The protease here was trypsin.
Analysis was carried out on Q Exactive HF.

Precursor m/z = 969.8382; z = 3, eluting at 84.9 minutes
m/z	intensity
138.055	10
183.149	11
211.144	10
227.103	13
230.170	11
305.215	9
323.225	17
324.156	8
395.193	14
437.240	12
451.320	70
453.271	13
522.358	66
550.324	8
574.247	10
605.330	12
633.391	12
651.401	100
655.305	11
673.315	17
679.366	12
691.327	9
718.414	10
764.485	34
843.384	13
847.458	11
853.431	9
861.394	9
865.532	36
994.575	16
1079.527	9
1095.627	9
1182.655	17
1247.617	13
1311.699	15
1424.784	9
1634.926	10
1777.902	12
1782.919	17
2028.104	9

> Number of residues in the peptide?
Peptide length = 25 residues.

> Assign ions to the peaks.
183.149	int PI-28
211.144	int PI
227.103	int PE
305.215	intact tag
324.156	int PEP
395.193	int PAPE
437.240	int PEPI
451.320	y1
453.271	int EPII
522.358	y2
550.324	int PEPII
574.247	b6-18
605.330	int PAPEPI
633.391	y3-18
651.401	y3
673.315	b7-18
679.366	int PEPIIE
691.327	b7
764.485	y4
861.394	b9-18
865.532	y5
994.575	y6
1095.627	y7
1182.655	y8
1311.699	y9
1424.784	y10
1634.926	y12

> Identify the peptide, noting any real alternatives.
SSTSQTVSTPAPEPIIESTETIEAK(tmtpro), 0.99

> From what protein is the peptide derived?
Nucleoprotein TPR (Tpr, F1MA98), residues 645 to 669.